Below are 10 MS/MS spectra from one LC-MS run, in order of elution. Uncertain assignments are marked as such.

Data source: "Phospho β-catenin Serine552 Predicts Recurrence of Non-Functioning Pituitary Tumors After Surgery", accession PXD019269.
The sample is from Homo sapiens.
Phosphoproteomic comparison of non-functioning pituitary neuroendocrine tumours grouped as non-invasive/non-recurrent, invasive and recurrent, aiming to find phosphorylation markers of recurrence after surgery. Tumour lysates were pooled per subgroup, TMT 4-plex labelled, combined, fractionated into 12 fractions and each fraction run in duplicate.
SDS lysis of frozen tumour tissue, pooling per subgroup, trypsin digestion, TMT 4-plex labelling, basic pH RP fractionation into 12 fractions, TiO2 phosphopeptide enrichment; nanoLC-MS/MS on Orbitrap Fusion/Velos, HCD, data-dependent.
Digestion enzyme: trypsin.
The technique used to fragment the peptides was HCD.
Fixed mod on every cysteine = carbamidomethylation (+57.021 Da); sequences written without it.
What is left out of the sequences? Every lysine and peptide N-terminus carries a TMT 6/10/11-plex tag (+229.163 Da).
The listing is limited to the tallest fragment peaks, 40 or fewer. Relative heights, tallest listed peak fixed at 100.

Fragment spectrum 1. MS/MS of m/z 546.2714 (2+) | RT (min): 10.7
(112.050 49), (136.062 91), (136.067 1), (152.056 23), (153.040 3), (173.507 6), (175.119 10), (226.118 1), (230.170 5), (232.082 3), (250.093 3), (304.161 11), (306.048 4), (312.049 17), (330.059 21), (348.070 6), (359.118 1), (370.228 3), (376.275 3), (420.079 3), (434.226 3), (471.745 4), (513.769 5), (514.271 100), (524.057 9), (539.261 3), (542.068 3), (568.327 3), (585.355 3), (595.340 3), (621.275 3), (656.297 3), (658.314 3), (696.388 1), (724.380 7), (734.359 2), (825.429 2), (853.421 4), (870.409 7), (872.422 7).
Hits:
1) GM(+15.99)PQEER (40%)
Fragment ions: {"y1": 175.119, "y2": 304.161, "y5": 658.314, "b2": 434.226, "b2-CH4SO": 370.228, "b4-CH4SO": 595.340, "b5-CH4SO": 724.380, "b6-CH4SO": 853.421, "precursor-CH4SO^2+": 514.271, "whole tag": 230.170}

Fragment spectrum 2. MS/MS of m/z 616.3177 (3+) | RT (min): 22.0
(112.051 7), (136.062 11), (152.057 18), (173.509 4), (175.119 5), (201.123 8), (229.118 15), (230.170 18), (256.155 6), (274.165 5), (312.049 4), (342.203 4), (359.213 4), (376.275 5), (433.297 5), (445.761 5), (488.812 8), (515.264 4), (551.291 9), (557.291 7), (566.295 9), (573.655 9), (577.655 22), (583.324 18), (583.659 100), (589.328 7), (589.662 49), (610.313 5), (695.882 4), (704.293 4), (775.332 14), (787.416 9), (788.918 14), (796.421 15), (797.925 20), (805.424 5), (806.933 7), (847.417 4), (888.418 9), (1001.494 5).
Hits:
1) ESS(+79.97)EEGKEGK (50%)
2) ES(+79.97)SEEGKEGK (35%)
Localization is not certain.
Fragment ions, assuming the first: {"y1": 376.275, "y2": 433.297, "y5^2+": 488.812, "b1": 359.213, "y9-H3PO4^2+": 695.882, "b3-H3PO4": 515.264, "precursor-H3PO4^3+": 583.659, "precursor-H2O^3+": 610.313, "whole tag": 230.170}

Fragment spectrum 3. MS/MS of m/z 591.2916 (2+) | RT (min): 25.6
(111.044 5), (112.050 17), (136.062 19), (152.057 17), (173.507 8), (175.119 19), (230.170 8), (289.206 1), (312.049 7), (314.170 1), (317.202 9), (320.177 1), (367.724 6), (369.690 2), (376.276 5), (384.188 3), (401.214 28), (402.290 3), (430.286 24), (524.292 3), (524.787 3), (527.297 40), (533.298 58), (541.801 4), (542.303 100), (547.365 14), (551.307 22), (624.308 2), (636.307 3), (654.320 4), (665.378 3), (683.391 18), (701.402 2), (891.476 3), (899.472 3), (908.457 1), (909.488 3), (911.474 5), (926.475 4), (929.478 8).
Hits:
1) SLPSS(+79.97)PER (40%)
2) SLPS(+79.97)SPER (5%)
Localization is not certain.
Fragment ions, assuming the first: {"y1": 175.119, "y3": 401.214, "b1": 317.202, "b2": 430.286, "y3-NH3": 384.188, "y6-H3PO4": 654.320, "b5-H3PO4": 683.391, "b7-H3PO4": 909.488, "a1": 289.206, "a2": 402.290, "precursor-H3PO4^2+": 542.303, "whole tag": 230.170}

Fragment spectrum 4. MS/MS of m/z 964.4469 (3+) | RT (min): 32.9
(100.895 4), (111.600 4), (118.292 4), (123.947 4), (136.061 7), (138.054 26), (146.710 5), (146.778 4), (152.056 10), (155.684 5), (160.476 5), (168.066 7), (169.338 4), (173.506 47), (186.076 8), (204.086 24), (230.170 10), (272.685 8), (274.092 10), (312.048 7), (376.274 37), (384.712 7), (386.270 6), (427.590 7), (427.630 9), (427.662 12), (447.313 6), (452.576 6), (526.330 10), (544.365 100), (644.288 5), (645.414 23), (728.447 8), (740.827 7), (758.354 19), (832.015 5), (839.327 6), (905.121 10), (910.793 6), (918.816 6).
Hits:
1) RASWAS(+79.97)ENGETDAEGTQM(+15.99)TPAK (35%)
2) RASWASENGET(+79.97)DAEGTQM(+15.99)TPAK (30%)
3) RAS(+79.97)WASENGETDAEGTQM(+15.99)TPAK (20%)
Localization is not certain.
Fragment ions, assuming the first: {"y1": 376.274, "y2": 447.313, "y3": 544.365, "y3^2+": 272.685, "y4": 645.414, "b1": 386.270, "y5-CH4SO": 728.447, "b3-H2O": 526.330, "b11-H2O^2+": 740.827, "b12-H3PO4^2+": 758.354, "whole tag": 230.170}

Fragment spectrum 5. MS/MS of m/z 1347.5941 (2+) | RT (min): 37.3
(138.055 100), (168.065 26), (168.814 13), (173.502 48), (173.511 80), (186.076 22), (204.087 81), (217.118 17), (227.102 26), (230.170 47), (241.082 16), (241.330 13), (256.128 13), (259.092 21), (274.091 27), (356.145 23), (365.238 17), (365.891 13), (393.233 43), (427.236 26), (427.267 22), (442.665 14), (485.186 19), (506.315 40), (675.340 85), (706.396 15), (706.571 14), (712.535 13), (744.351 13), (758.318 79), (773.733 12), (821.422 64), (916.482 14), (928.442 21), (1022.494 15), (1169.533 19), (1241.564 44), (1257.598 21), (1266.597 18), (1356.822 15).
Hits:
1) YLAEDSNM(+15.99)SVPSEPSS(+79.97)PQSSTR (75%)
2) YLAEDSNM(+15.99)SVPSEPS(+79.97)SPQSSTR (10%)
Localization is not certain.
Fragment ions, assuming the first: {"y6": 675.340, "b1": 393.233, "b2": 506.315, "b4": 706.396, "b5": 821.422, "b7": 1022.494, "b8": 1169.533, "y9-H3PO4": 928.442, "y12-H3PO4": 1241.564, "a1": 365.238, "whole tag": 230.170}

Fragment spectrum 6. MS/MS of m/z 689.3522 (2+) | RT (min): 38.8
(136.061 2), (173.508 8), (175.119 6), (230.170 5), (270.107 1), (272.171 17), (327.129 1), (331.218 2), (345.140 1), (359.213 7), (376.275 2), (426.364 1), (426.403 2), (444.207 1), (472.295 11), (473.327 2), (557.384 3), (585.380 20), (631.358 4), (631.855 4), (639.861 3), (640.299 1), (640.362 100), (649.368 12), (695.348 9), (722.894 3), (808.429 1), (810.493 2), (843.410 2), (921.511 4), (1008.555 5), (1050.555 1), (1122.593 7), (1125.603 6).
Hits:
1) ELIPQES(+79.97)PR (90%)
Mods: phosphorylation on S7
Mass error: -0.4 ppm
Backbone bonds with an ion: 6 of 8
Residues whose order the peaks leave open: P4-Q5, E6-S7
Fragment ions: {"y1": 175.119, "y2": 272.171, "b1": 359.213, "b2": 472.295, "b3": 585.380, "b5": 810.493, "y6-H3PO4": 695.348, "y7-H3PO4": 808.429, "b7-H3PO4": 1008.555, "a1": 331.218, "a3": 557.384, "precursor-H3PO4^2+": 640.362, "whole tag": 230.170}

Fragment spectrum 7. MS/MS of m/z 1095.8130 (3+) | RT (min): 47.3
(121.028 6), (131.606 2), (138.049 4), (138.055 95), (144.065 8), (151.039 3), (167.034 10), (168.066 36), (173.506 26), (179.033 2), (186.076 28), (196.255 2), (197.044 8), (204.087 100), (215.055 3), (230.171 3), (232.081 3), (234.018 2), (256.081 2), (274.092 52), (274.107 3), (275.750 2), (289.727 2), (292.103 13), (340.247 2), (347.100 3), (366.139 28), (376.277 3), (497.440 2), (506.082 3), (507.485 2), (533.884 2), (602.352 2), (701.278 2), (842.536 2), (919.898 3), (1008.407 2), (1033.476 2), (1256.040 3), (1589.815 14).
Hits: no peptide assigned

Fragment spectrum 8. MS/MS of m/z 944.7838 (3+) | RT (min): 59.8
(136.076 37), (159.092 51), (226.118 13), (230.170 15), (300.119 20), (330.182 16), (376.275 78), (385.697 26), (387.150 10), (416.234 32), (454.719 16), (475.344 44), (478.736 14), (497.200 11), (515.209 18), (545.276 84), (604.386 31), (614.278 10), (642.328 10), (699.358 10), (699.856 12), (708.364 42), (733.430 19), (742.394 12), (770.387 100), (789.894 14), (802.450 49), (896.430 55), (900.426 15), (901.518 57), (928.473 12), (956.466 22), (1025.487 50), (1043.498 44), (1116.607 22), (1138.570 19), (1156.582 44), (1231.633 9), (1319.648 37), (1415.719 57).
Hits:
1) ADEPQWSLYPSDSQVS(+79.97)EEVK (99%)
Mods: phosphorylation on S16
Mass error: -0.4 ppm
Backbone bonds with an ion: 13 of 19
Residues whose order the peaks leave open: A1-D2, P10-V15
Fragment ions: {"y1": 376.275, "y2": 475.344, "y3": 604.386, "y4": 733.430, "y5": 900.426, "b2": 416.234, "b3": 545.276, "b4": 642.328, "b5": 770.387, "b6": 956.466, "b7": 1043.498, "b8": 1156.582, "b9": 1319.648, "y5-H3PO4": 802.450, "y6-H3PO4": 901.518, "y8-H3PO4": 1116.607, "y9-H3PO4": 1231.633, "y11-H3PO4": 1415.719, "y11-H3PO4^2+": 708.364, "y12-H3PO4^2+": 789.894, "b7-H2O": 1025.487, "b8-H2O": 1138.570, "a5": 742.394, "a6": 928.473, "internal PQ": 226.118, "internal PSD": 300.119, "internal PSDS": 387.150, "internal PSDSQ": 515.209, "internal PSDSQV": 614.278, "Y immonium": 136.076, "W immonium": 159.092, "whole tag": 230.170}

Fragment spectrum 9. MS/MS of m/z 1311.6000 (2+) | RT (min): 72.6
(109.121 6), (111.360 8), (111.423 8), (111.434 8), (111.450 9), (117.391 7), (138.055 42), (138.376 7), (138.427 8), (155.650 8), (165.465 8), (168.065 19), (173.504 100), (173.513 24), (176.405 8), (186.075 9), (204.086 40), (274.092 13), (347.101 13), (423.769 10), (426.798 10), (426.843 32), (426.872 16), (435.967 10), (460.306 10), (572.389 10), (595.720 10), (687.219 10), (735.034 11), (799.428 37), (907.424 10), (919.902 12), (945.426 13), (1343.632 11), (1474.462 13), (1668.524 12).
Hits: unassigned

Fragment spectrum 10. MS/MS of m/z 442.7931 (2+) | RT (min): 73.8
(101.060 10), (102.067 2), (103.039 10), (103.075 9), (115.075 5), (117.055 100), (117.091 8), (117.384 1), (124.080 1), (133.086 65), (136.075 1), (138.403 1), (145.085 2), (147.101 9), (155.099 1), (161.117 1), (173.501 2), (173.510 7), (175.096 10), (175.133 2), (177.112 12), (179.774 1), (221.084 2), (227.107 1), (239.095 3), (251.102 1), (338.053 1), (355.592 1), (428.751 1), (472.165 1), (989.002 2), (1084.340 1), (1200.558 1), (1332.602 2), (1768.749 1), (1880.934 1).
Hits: unknown